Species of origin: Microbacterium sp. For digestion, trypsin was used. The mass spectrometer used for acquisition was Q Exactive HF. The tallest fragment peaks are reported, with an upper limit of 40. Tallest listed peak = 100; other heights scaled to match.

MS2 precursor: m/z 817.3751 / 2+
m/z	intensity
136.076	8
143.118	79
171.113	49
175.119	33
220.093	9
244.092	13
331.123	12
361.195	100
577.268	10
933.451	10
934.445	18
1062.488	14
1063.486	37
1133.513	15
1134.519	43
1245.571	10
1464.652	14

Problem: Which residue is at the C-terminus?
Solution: It is arginine (R).

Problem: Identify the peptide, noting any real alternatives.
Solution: AVSDQAEDGALTDWR
P(correct): 0.99

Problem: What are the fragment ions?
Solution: 143.118: a2; 171.113: b2; 175.119: y1; 244.092: DQ internal; 331.123: SDQ internal; 361.195: y2; 577.268: y4; 933.451: y8; 1062.488: y9; 1133.513: y10